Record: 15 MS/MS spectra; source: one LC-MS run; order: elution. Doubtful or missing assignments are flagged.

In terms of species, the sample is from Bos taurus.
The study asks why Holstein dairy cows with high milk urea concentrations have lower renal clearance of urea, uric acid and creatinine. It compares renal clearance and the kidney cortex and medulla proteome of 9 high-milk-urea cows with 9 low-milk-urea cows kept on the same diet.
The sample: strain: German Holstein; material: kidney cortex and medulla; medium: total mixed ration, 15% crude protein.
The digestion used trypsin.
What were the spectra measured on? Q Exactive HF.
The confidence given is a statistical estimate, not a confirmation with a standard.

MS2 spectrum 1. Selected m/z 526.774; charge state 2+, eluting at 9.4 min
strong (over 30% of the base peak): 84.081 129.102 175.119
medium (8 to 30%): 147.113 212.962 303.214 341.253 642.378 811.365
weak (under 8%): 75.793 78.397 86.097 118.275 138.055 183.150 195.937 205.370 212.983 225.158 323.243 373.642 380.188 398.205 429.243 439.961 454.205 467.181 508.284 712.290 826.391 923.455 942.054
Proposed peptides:
1) KLVEEC[Trioxidation]KR 90%
Share of listed intensity explained: 55%; Bonds covered: 5 of 7; Species: Bos taurus; Measured neutral mass: 1051.533 Da; Order not fixed by the main ion series: K1-L2
Matched peaks:
175.12: y1
84.08: imm. K-NH3
303.21: y2
811.37: y6
341.25: b3
712.29: y5
86.10: imm. L/I
323.24: b3-H2O
225.16: b2-NH3
454.21: y3

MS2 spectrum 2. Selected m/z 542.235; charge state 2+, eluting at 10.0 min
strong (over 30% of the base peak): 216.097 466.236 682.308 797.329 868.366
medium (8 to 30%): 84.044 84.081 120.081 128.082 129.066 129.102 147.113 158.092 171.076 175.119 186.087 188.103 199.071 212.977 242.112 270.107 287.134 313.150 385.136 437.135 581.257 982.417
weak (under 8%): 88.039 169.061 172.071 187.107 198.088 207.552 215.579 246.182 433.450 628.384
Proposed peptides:
1) TNADTDGM[Dioxidation]VK 90%
Share of listed intensity explained: 74%; Bonds covered: 8 of 9; Species: Bos taurus; Measured neutral mass: 1082.455 Da; Order not fixed by the main ion series: G7-M8
Matched peaks:
216.10: b2
868.37: y8
682.31: y6
797.33: y7
466.24: y4
581.26: y5
147.11: y1
199.07: b2-NH3
129.10: y1-H2O
287.13: b3
385.14: b4-NH3
158.09: NA-CO internal
186.09: NA internal
437.14: TDGM[Dioxidation] internal
188.10: a2
84.08: imm. K-NH3
982.42: y9
270.11: b3-NH3
88.04: imm. D
198.09: b2-H2O
246.18: y2

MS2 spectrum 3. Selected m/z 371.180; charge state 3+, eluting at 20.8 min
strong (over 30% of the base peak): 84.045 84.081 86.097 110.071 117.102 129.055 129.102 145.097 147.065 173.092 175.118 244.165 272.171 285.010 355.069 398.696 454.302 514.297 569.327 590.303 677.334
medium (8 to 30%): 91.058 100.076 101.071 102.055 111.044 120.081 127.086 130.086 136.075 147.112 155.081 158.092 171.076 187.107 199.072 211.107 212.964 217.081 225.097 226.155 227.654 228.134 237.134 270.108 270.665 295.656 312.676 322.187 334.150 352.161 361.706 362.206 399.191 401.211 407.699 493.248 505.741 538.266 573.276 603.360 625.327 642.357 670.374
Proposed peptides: none found
Measured neutral mass: 1110.518 Da

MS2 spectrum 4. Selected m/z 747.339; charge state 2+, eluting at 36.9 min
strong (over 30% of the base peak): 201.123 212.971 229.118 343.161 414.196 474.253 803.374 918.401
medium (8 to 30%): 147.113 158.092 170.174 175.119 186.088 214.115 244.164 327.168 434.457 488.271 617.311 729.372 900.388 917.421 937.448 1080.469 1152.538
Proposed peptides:
1) DINAYNGEE[Methyl]PTEK 70%
2) DINAYNGEEPTE[Methyl]K 15%
3) another sequence or form 15%
Positional isomers that this scan does not fully resolve.
Species: Bos taurus; Measured neutral mass: 1492.663 Da
Matched peaks (best match):
201.12: a2
343.16: b3
474.25: y4
803.37: y7
414.20: b4
229.12: b2
1080.47: y9
917.42: y8
617.31: y5
147.11: y1
900.39: y8-NH3
158.09: NA-CO internal
186.09: NA internal

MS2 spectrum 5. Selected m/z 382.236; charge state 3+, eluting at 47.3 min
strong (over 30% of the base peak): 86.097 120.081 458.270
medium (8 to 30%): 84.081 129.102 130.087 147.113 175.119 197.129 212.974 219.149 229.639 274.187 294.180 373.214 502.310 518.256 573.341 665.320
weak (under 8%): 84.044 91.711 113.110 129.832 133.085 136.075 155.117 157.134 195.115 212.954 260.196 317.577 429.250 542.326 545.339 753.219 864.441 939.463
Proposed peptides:
1) KIM[Oxidation]LALPSVR as its M+1 isotope 99%
Share of listed intensity explained: 47%; Bonds covered: 5 of 9; Species: Bos taurus; Measured neutral mass: 1143.686 Da (M+1 peak); Order not fixed by the main ion series: K1-M3, L4-A5, P7-S8
Matched peaks:
86.10: imm. L/I
458.27: y4
274.19: y2
84.08: imm. K-NH3
229.64: y4²⁺
573.34: b5
175.12: y1
195.12: b3²⁺

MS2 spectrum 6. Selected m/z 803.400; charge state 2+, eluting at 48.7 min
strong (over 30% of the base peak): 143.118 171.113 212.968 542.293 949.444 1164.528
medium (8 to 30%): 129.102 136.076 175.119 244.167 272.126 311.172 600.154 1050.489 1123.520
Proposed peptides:
1) AVASLNTPFM[Dioxidation]PSNPK 40%
2) another sequence or form 60%
Measured neutral mass: 1604.785 Da
Matched peaks:
949.44: y8
542.29: y5
171.11: b2
1164.53: y10
143.12: a2
311.17: b4-H2O
129.10: y1-H2O
244.17: y2
1050.49: y9

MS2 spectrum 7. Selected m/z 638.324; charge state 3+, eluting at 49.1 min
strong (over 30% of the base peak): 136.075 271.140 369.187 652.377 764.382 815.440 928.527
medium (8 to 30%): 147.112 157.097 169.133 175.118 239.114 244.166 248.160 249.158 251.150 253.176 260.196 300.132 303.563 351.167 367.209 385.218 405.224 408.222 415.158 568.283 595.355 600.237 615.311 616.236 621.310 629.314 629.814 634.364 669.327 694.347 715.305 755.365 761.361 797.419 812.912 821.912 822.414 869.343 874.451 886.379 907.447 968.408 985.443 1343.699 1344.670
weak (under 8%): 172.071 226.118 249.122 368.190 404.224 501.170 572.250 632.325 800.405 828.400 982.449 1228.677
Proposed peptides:
1) VGNPW[Oxidation]DSNVLYGPLHTK 70%
2) another sequence or form 30%
Measured neutral mass: 1911.950 Da
Matched peaks:
815.44: y7
652.38: y6
271.14: b3
764.38: y13-H2O²⁺
136.08: imm. Y
928.53: y8
595.36: y5
822.41: y14²⁺ 13C
147.11: y1
157.10: b2
351.17: b4-NH3
821.91: y14²⁺
797.42: y7-H2O
385.22: y3
985.44: b9
715.31: PW[Oxidation]DSNV internal
300.13: PW[Oxidation] internal
248.16: y2
634.36: y6-H2O
869.34: b8-NH3
812.91: y14-H2O²⁺
886.38: b8
415.16: PW[Oxidation]D internal
968.41: b9-NH3
367.21: y3-H2O
1343.70: y12
251.15: LH internal
239.11: HT internal
616.24: PW[Oxidation]DSN internal
907.45: y16²⁺
405.22: GPLH internal
408.22: y7²⁺
368.19: b4
1228.68: y11
172.07: GN internal
632.33: p-H2O³⁺

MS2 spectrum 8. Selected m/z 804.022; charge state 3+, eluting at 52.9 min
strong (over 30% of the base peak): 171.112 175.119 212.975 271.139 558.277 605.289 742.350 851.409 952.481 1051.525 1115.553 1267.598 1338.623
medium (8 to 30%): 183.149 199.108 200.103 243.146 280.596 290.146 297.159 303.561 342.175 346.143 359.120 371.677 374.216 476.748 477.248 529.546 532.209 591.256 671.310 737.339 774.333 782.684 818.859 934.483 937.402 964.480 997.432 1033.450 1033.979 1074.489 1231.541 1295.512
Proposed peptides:
1) PTM[Oxidation]ADELYDQDYPIHSVEDR 99%
Share of listed intensity explained: 58%; Bonds covered: 12 of 19; Measured neutral mass: 2409.044 Da; Order not fixed by the main ion series: P1-T2, E6-L7, D9-D11, P13-I14, S16-E18
Matched peaks:
952.48: y8
558.28: y9²⁺
175.12: y1
742.35: y6
605.29: y5
171.11: a2
1115.55: y9
290.15: y2
818.86: y13²⁺
371.68: y6²⁺
737.34: y12²⁺
476.75: y8²⁺
671.31: y11-NH3²⁺
774.33: b7
1295.51: b11
937.40: b8
199.11: b2
997.43: y16²⁺
782.68: p-CH4SO³⁺
532.21: b5
934.48: y8-H2O
359.12: DQD internal
346.14: b3

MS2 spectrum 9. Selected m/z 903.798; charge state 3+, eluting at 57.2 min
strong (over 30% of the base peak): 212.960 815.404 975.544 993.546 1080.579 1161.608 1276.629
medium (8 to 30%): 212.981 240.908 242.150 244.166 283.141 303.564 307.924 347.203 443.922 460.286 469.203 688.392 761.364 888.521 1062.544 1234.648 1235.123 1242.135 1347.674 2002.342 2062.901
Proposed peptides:
1) LQLDRPQAASPGQAN[Deamidated]GESSLEVLATR 90%
Share of listed intensity explained: 71%; Bonds covered: 12 of 25; Species: Bos taurus; Measured neutral mass: 2708.372 Da; Order not fixed by the main ion series: L1-Q2, L3-A9, P11-G12, G16-E17, S19-L20, E21-V22, A24-R26
Matched peaks:
1080.58: b10
975.54: y9
1161.61: y11
815.40: y16²⁺
993.55: b9
1276.63: y12
688.39: y6
283.14: PGQ internal
1347.67: y13
460.29: y4
888.52: y8
469.20: PGQAN[Deamidated] internal
1234.65: b12
347.20: y3
242.15: b2

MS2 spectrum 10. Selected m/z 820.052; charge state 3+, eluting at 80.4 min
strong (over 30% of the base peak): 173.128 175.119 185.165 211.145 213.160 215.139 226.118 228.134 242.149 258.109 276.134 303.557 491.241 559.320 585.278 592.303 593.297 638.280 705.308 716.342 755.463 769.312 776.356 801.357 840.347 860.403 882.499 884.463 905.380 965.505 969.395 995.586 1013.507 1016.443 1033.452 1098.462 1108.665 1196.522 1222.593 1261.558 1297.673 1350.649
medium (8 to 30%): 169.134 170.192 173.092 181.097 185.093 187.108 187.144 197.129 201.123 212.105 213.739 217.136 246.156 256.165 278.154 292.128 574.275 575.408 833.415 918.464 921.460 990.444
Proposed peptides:
1) LVVTQEDVELAYQEAMM[Oxidation]NMAR as its M+1 isotope 90%
Share of listed intensity explained: 32%; Bonds covered: 10 of 20; Measured neutral mass: 2457.134 Da (M+1 peak); Order not fixed by the main ion series: L1-V2, V3-V8, L10-Q13, N18-M19
Matched peaks:
969.40: y8
213.16: b2
185.17: a2
175.12: y1
840.35: y7
1013.51: b9
769.31: y6
776.36: y7-CH4SO
1033.45: y9-CH4SO
1196.52: y10-CH4SO
491.24: y4
884.46: b8
638.28: y5
574.28: y5-CH4SO
246.16: y2

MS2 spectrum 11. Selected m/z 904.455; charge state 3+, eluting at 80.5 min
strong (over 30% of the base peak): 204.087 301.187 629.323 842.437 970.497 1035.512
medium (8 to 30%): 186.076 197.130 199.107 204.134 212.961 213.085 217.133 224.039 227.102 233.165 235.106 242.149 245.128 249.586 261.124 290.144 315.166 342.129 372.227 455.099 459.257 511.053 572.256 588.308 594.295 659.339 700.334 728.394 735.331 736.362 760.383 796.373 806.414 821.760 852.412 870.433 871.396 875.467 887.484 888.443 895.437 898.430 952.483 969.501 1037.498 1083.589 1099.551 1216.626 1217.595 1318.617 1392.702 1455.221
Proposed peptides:
1) VAAENSAGIGVFSDPFLFQTAESAPGK as its M+1 isotope 99%
Share of listed intensity explained: 45%; Bonds covered: 14 of 26; Species: Bos taurus; Measured neutral mass: 2710.343 Da (M+1 peak); Order not fixed by the main ion series: V1-A3, E4-G8, I9-G10, F12-D14, P15-L17, G26-K27
Matched peaks:
301.19: y3
842.44: a10
970.50: b11 13C
1035.51: y10
1392.70: y13
372.23: y4
969.50: b11
760.38: y8
659.34: y7
242.15: b3
870.43: b10
459.26: y5
852.41: b10-H2O
588.31: y6
1099.55: b12-NH3
796.37: b9-NH3
888.44: y9
1318.62: b14
952.48: b11-NH3
898.43: p-NH3³⁺
204.13: y2
700.33: b8

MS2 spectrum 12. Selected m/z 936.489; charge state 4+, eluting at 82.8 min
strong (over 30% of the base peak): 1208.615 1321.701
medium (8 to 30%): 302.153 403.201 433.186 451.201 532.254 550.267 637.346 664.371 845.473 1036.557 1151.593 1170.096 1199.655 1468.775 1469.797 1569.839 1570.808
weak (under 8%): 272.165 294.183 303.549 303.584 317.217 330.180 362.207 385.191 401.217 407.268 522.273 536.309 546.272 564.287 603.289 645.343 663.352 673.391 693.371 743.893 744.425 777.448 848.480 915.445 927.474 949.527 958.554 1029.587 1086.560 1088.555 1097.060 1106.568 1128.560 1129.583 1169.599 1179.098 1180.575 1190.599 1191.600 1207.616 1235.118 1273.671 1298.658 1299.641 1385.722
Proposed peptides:
1) LGSELKLEDTLWTGLTDTHVQMPM[Oxidation]AITAENLAVK as its M+1 isotope 90%
Share of listed intensity explained: 25%; Bonds covered: 12 of 33; Species: Bos taurus; Measured neutral mass: 3741.927 Da (M+1 peak); Order not fixed by the main ion series: L1-T10, G14-Q21, P23-M24, E29-L31, A32-K34
Matched peaks:
845.47: y8
1468.78: b13-H2O
1199.66: b11
637.35: y12²⁺
1170.10: y22-H2O²⁺
1128.56: y21²⁺
744.43: y7
1029.59: y10
1235.12: b22²⁺
401.22: TLW internal
1086.56: b10
958.55: y9
1273.67: y12
673.39: y6
1179.10: y22²⁺
1097.06: b20-NH3²⁺
693.37: b12²⁺
1385.72: b12
1169.60: b21²⁺
743.89: b13²⁺
317.22: y3

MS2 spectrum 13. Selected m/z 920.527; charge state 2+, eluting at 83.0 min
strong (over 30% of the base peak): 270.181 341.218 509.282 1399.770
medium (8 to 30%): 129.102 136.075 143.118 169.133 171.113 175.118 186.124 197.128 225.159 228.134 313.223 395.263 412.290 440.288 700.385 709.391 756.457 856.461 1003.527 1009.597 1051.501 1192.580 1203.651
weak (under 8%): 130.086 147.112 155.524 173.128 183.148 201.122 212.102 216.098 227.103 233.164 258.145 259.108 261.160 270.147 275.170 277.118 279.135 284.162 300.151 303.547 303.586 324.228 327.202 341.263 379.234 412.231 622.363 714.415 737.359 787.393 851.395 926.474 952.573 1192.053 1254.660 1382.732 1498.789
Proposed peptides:
1) GLVAVPVSIFFSLPHQK as its M+1 isotope 99%
Share of listed intensity explained: 69%; Bonds covered: 13 of 16; Measured neutral mass: 1839.039 Da (M+1 peak); Order not fixed by the main ion series: G1-L2, P6-V7, S8-I9
Matched peaks:
341.22: b4
1399.77: y12
270.18: b3
509.28: y4
313.22: a4
440.29: b5
412.29: a5
171.11: b2
169.13: VP-CO internal
700.39: y12²⁺
197.13: VP internal
129.10: y1-H2O
1003.53: y8
143.12: a2
1203.65: y10
709.39: y6
856.46: y7
258.15: y2-NH3
201.12: SI internal
173.13: SI-CO internal
233.16: IF-CO internal
147.11: y1
412.23: y3
261.16: IF internal
1382.73: y12-NH3
622.36: y5
275.17: y2
284.16: PVS internal
130.09: y1-NH3

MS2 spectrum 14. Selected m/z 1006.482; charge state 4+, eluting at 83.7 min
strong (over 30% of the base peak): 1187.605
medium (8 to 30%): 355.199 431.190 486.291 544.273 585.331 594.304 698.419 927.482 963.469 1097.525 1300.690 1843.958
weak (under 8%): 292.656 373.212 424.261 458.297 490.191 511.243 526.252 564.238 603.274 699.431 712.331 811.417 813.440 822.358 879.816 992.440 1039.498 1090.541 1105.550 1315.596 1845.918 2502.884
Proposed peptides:
1) TLSAISSSTDPTSYDGFGPFM[Oxidation]PGFEIIPYNDLPALER as its M+1 isotope 80%
2) another sequence or form 20%
Measured neutral mass: 4021.899 Da (M+1 peak)
Matched peaks:
1187.61: y10
594.30: y10²⁺
698.42: y6
585.33: y5
431.19: PGFE internal
544.27: PGFEI internal
486.29: b5
927.48: y8
1300.69: y11
1843.96: y16
355.20: b4-H2O
963.47: b10
1090.54: y9
373.21: b4
490.19: PYND internal
813.44: y7
458.30: a5
603.27: PYNDL internal

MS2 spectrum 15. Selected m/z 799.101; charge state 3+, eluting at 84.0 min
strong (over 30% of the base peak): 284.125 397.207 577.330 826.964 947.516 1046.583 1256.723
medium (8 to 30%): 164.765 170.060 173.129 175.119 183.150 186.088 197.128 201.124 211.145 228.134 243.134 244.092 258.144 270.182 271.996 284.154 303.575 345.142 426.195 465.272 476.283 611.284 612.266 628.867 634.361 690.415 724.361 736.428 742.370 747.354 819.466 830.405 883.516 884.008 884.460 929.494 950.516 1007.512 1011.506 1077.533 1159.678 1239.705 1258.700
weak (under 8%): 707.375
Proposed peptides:
1) GQNETVIPGELPLVQELTSTLR as its M+1 isotope 99%
Share of listed intensity explained: 75%; Bonds covered: 12 of 21; Species: Bos taurus; Measured neutral mass: 2394.281 Da (M+1 peak); Order not fixed by the main ion series: G1-Q2, N3-V6, P8-L11, S19-L21
Matched peaks:
1256.72: y11
947.52: y8
284.13: PGE internal
397.21: IPGE internal
826.96: y15²⁺
577.33: y5
1046.58: y9
819.47: y7
211.15: IP internal
476.28: y4
690.42: y6
183.15: IP-CO internal
175.12: y1
742.37: b7
724.36: b7-H2O
628.87: y11²⁺
201.12: TV internal
244.09: NE internal
1159.68: y10
173.13: TV-CO internal
611.28: b6-H2O
929.49: y8-H2O
1239.71: y11-NH3
186.09: b2
883.52: y16²⁺
228.13: VQ internal
243.13: EL internal
612.27: b6-NH3
345.14: NET internal